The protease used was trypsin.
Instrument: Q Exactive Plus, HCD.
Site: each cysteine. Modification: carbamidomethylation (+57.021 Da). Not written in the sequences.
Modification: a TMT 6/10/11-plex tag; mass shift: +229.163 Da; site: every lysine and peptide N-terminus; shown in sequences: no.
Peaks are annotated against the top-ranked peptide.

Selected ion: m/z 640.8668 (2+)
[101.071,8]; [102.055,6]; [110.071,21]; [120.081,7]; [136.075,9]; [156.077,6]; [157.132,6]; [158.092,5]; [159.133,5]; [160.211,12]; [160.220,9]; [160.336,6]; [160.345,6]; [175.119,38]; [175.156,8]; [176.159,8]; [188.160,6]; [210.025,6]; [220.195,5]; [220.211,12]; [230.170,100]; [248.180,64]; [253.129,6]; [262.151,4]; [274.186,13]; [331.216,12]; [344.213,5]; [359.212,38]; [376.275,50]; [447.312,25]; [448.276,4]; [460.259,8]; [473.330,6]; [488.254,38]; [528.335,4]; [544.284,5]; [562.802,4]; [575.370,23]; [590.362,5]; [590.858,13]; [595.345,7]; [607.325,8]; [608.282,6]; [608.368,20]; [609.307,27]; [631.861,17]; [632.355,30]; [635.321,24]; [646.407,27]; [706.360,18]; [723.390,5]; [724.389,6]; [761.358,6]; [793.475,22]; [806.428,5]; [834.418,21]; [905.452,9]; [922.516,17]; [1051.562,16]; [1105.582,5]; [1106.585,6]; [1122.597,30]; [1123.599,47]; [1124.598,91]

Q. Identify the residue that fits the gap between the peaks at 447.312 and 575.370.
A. The two peaks differ by 128.058; this matches glutamine (Q), residue mass 128.059.

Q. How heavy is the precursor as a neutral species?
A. From (m/z − 1.00728) × 2 we get 1279.719 Da.

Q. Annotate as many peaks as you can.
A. 376.28 [y1+] | 447.31 [y2+] | 575.37 [y3+] | 646.41 [y4+] | 793.48 [y5+] | 922.52 [y6+] | 359.21 [b1+] | 488.25 [b2+] | 635.32 [b3+] | 706.36 [b4+] | 834.42 [b5+] | 905.45 [b6+] | 331.22 [a1+] | 460.26 [a2+] | 607.33 [a3+] | 631.86 [precursor-H2O++] | 632.36 [precursor-NH3++] | 101.07 [immonium Q] | 102.06 [immonium E] | 120.08 [immonium F] | 230.17 [intact tag]

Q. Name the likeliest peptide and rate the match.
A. EEFAQAK
Confidence in the match: 99%
Alternatives: nothing close

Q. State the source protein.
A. Malate dehydrogenase (DQK91_21620, A0A6P1ZBZ7), residues 237 to 243.